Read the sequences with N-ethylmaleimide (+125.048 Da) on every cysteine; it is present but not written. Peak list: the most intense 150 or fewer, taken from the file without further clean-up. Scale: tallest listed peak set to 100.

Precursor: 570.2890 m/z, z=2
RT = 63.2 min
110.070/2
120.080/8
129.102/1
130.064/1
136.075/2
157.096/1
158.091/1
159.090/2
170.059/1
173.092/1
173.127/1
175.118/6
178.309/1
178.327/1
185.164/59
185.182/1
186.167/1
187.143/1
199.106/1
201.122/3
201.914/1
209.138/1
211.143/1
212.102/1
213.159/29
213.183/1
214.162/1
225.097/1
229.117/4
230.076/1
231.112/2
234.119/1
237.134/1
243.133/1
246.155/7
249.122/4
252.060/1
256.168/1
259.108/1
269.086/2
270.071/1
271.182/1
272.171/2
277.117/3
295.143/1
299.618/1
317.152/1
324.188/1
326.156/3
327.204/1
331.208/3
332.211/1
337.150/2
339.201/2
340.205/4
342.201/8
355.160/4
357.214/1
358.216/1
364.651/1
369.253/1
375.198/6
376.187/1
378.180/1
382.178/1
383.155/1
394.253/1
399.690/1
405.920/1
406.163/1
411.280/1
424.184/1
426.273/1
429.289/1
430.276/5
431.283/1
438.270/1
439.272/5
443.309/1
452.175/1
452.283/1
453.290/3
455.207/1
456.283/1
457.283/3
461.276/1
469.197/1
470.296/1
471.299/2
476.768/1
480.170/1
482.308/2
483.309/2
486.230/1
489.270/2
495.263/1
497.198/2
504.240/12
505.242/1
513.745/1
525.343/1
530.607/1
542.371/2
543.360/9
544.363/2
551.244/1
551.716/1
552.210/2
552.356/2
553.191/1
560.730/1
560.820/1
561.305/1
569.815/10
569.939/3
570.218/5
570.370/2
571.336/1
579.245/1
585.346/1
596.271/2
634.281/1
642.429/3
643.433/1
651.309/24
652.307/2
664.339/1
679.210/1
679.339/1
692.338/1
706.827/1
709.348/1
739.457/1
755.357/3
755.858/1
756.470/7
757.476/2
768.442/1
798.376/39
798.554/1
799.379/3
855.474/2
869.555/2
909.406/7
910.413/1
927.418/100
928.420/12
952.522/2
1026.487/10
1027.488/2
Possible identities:
- LVEFFEEAR (99%)
Modified residues: none; Formula: C53H78N12O16; Precursor mass error: -2.1 ppm; Matched intensity: 68%; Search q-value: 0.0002; Observed mass: 1138.563 Da; Residues the ladder does not order: none
Interpreted peaks: 120.080: imm F; 158.091: y(1)-NH3; 175.118: y(1); 185.164: a(2); 186.167: a(2) isotope; 201.122: internal VE-CO; 213.159: b(2); 214.162: b(2) isotope; 229.117: internal VE; 246.155: y(2); 249.122: internal EF-CO; 259.108: internal EF-H2O; 277.117: internal EF; 295.143: internal FF; 317.152: y(5)-H2O^2+; 324.188: b(3)-H2O; 326.156: y(5)^2+; 342.201: b(3); 375.198: y(3); 376.187: internal VEF; 399.690: y(6)^2+; 424.184: internal EFF; 455.207: y(7)-H2O^2+; 461.276: a(4); 486.230: y(4)-H2O; 489.270: b(4); 504.240: y(4); 505.242: y(4) isotope; 513.745: y(8)^2+; 634.281: y(5)-NH3; 651.309: y(5); 652.307: y(5) isotope; 798.376: y(6); 799.379: y(6) isotope; 909.406: y(7)-H2O; 910.413: y(7)-H2O isotope; 927.418: y(7); 928.420: y(7) isotope; 1026.487: y(8); 1027.488: y(8) isotope

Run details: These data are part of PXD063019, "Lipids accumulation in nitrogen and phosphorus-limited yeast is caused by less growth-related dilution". Organisms in this study: Yarrowia lipolytica and Rhodotorula toruloides. Experimental condition: strain: IFO0880; material: cells; method: label-free data-dependent acquisition, Orbitrap Fusion Lumos. The protein sample was treated with trypsin for digestion. MS/MS fragmentation: HCD.